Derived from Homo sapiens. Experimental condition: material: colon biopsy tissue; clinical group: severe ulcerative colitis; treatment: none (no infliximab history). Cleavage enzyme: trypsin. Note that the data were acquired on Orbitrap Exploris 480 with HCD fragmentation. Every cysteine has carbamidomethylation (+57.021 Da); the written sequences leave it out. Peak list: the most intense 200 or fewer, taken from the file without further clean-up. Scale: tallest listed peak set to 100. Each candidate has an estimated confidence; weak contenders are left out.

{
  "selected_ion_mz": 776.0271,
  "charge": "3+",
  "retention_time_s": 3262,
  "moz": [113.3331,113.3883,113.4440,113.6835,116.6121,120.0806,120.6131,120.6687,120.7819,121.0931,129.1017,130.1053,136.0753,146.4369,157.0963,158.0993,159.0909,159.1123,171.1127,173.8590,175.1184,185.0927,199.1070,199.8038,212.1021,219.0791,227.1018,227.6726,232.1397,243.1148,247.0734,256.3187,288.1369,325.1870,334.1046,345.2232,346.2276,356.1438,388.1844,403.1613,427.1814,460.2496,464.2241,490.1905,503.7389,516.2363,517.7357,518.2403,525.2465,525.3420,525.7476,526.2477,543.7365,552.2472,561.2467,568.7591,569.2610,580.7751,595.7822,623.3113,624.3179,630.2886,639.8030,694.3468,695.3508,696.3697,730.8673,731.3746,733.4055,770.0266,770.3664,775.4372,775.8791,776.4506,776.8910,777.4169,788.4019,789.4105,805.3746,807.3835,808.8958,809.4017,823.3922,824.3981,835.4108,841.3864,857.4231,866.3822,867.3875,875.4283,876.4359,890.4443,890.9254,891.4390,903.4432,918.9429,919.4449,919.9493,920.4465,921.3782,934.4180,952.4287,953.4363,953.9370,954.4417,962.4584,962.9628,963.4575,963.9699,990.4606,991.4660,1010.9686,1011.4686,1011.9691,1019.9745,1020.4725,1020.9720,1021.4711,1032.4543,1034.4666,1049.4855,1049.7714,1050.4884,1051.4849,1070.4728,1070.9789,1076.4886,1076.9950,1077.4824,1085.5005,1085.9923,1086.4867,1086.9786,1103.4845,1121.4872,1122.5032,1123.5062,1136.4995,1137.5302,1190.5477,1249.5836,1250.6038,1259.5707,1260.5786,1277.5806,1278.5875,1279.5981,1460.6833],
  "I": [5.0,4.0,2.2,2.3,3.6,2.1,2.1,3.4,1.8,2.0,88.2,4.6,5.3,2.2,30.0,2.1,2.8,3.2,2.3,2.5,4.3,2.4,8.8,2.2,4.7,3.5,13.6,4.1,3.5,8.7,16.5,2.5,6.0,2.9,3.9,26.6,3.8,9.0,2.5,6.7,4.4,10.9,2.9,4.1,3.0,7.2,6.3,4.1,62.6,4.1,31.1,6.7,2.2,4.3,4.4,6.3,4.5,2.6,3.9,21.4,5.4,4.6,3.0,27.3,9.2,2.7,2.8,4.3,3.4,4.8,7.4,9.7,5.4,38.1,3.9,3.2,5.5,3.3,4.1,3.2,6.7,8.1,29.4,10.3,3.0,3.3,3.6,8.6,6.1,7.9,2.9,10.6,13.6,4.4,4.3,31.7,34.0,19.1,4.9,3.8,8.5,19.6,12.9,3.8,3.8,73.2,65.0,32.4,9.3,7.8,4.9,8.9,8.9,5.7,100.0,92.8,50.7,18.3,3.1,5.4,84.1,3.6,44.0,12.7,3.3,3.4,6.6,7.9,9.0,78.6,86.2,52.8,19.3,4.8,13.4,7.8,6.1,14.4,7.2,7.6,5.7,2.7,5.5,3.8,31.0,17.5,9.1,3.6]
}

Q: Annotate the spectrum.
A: 175.12 [y(1)], 232.14 [y(2)], 345.22 [y(3)], 460.25 [y(4)], 623.31 [y(5)], 694.35 [y(6)], 823.39 [y(7)], 952.43 [y(8)], 1049.49 [y(9)], 525.25 [y(9)²⁺], 1136.50 [y(10)], 568.76 [y(10)²⁺], 1249.58 [y(11)], 1460.68 [y(13)], 730.87 [y(13)²⁺], 808.90 [y(14)²⁺], 890.44 [y(15)²⁺], 918.94 [y(16)²⁺], 962.46 [y(17)²⁺], 1019.97 [y(18)²⁺], 1085.50 [y(19)²⁺], 157.10 [b(2)], 288.14 [b(3)], 403.16 [b(4)], 490.19 [b(5)], 866.38 [b(8)], 1077.48 [b(10)], 1190.55 [b(11)], 595.78 [b(11)²⁺], 1277.58 [b(12)], 1076.49 [b(20)²⁺], 805.37 [y(7)-H2O], 934.42 [y(8)-H2O], 1032.45 [y(9)-NH3], 516.24 [y(9)-H2O²⁺], 1010.97 [y(18)-H2O²⁺], 1259.57 [b(12)-H2O], 630.29 [b(12)-H2O²⁺], 129.10 [a(2)], 770.03 [parent-H2O³⁺], 171.11 [internal LG], 185.09 [internal SP], 199.11 [internal PE-CO], 212.10 [internal PN], 219.08 [internal MD-CO], 227.10 [internal PE], 247.07 [internal MD], 325.19 [internal PNL], 334.10 [internal MDS], 356.14 [internal PEE], 427.18 [internal PEEA], 464.22 [internal SGYR], 136.08 [imm(Y)], 130.11 [a(2) 13C], 158.10 [b(2) 13C], 346.23 [y(3) 13C], 525.75 [y(9)²⁺ 13C], 526.25 [y(9)²⁺ 13C2], 569.26 [y(10)²⁺ 13C], 624.32 [y(5) 13C], 695.35 [y(6) 13C], 731.37 [y(13)²⁺ 13C], 770.37 [parent-H2O³⁺ 13C], 809.40 [y(14)²⁺ 13C], 824.40 [y(7) 13C], 867.39 [b(8) 13C], 919.44 [y(16)²⁺ 13C], 919.95 [y(16)²⁺ 13C2], 920.45 [y(16)²⁺ 13C3], 953.44 [y(8) 13C], 954.44 [y(8) 13C2], 962.96 [y(17)²⁺ 13C], 963.46 [y(17)²⁺ 13C2], 1011.47 [y(18)-H2O²⁺ 13C], 1011.97 [y(18)-H2O²⁺ 13C2], 1020.47 [y(18)²⁺ 13C], 1020.97 [y(18)²⁺ 13C2], 1021.47 [y(18)²⁺ 13C3], 1050.49 [y(9) 13C], 1051.48 [y(9) 13C2], 1077.00 [b(20)²⁺ 13C], 1260.58 [b(12)-H2O 13C], 1278.59 [b(12) 13C], 1279.60 [b(12) 13C2]

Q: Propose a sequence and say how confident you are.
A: GVMDSGYRPNLSPEEAYDLGR
How sure: 0.99

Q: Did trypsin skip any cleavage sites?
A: No missed cleavages.

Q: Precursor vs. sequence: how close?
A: From the calculated m/z, 776.0305, an error of -4.3 ppm follows.

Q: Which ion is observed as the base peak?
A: At m/z 1019.9745 the ion is y(18)²⁺, which denotes the last 18 residues (DSGYRPNLSPEEAYDLGR), charge 2+.

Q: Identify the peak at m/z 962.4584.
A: That's y(17)²⁺ at m/z 962.4584, in other words the last 17 residues (SGYRPNLSPEEAYDLGR), charge 2+.